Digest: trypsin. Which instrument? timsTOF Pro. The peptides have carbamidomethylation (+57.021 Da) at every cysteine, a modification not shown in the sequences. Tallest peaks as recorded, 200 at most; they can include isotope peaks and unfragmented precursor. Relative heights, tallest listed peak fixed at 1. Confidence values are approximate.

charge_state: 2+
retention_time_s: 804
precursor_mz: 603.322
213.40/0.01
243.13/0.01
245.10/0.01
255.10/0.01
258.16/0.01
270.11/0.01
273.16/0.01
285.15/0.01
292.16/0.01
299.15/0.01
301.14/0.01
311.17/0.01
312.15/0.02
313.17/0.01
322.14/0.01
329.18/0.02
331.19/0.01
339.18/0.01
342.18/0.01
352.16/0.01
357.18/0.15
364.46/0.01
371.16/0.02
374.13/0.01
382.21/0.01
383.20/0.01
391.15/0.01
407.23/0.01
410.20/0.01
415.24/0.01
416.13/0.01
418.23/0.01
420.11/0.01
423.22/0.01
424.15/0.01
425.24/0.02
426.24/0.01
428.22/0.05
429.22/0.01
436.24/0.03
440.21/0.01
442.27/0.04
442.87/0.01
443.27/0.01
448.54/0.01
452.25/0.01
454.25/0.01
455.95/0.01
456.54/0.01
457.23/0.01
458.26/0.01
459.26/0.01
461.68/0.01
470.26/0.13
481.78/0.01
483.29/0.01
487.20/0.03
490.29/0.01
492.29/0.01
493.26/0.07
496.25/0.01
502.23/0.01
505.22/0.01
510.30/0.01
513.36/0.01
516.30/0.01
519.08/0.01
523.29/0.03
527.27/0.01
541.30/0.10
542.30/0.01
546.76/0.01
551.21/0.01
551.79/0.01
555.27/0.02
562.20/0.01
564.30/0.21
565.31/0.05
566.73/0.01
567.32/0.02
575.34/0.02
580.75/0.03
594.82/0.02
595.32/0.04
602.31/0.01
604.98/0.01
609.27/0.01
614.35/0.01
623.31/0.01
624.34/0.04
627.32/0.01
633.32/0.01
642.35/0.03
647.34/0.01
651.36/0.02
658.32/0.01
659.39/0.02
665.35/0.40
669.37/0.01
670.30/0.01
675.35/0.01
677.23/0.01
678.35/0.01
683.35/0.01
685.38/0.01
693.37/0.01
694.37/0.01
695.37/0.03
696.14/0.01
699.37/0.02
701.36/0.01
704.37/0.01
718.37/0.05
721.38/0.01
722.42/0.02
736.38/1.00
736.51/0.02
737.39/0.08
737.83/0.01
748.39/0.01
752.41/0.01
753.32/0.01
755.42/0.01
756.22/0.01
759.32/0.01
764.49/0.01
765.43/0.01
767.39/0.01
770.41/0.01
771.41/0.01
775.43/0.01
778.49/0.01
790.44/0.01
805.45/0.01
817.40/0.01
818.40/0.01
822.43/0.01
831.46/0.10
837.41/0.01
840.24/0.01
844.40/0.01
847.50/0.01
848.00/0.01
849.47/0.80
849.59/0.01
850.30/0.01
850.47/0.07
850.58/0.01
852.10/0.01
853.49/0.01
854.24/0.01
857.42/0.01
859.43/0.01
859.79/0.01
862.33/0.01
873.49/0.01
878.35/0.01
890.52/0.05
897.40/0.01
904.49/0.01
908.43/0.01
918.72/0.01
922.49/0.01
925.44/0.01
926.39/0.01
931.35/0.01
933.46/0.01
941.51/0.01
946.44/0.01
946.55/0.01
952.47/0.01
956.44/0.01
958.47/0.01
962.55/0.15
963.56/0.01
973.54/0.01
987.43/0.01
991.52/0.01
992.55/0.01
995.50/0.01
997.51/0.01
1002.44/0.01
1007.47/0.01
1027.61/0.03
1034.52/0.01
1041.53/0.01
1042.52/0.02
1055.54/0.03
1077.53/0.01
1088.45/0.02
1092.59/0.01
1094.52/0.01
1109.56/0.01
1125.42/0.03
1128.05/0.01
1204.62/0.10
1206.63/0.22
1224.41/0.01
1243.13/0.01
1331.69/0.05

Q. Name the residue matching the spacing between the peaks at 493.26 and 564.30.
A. With a residue mass of 71.04, alanine (A) matches the gap of 71.04.

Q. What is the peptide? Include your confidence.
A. GGEILATAGSTTK
Chance of being right: 99%

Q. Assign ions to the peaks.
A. 436.24 y4; 493.26 y5; 564.30 y6; 665.35 y7; 736.38 y8; 849.47 y9; 425.24 y9++; 962.55 y10; 481.78 y10++; 357.18 b4; 470.26 b5; 541.30 b6; 642.35 b7; 770.41 b9; 958.47 b11; 418.23 y4-H2O; 647.34 y7-H2O; 718.37 y8-H2O; 831.46 y9-H2O; 452.25 b5-H2O; 523.29 b6-H2O; 624.34 b7-H2O; 695.37 b8-H2O; 1041.53 b12-H2O; 442.27 a5; 243.13 int. EI; 542.30 b6 isotope; 565.31 y6 isotope; 737.39 y8 isotope; 771.41 b9 isotope; 850.47 y9 isotope; 963.56 y10 isotope

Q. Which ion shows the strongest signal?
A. The ion at m/z 736.38 is y8, corresponding to the last 8 residues (ATAGSTTK), charge 1+.

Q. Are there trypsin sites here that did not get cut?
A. Count: 0.

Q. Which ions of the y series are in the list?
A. y4, y5, y6, y7, y8, y9 and y10.

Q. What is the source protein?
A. Peptidase S74 domain-containing protein (L914_09304, W2NDE0), residues 481 to 493; number of other genes with the same peptide: 3.